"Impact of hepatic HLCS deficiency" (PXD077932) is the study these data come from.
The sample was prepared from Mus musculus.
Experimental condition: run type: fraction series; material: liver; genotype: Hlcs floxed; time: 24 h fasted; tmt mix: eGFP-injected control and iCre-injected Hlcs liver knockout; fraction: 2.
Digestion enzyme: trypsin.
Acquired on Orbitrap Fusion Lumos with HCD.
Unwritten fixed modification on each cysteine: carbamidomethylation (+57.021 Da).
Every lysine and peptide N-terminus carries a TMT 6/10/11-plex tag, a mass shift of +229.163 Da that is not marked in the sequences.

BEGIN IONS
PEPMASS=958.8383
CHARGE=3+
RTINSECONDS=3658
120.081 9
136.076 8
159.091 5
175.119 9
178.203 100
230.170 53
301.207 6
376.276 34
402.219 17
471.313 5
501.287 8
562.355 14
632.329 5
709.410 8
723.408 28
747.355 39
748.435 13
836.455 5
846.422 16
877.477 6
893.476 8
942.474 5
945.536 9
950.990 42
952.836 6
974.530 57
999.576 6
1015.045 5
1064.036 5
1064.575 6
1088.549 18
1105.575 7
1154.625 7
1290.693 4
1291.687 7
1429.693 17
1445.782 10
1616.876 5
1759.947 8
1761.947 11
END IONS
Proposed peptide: GDVMDVIEKPENDPEWWK
Probability: 99%
Close rivals: nothing close
Modified residues: only the fixed ones
Mass error: +1.8 ppm
Share of listed intensity explained: 65%
Organism: Mus musculus
Ion assignments: immonium W at 159.091; intact tag at 230.170; y1+ at 376.276; b2+ at 402.219; b3+ at 501.287; y2+ at 562.355; b4+ at 632.329; b9++ at 723.408; b5+ at 747.355; y3+ at 748.435; b11++ at 836.455; b6+ at 846.422; y4+ at 877.477; b12++ at 893.476; b13-NH3++ at 942.474; b13++ at 950.990; precursor-H2O+++ at 952.836; y5+ at 974.530; y12++ at 1015.045; b15++ at 1064.036; y13++ at 1064.575; b8+ at 1088.549; y9+ at 1429.693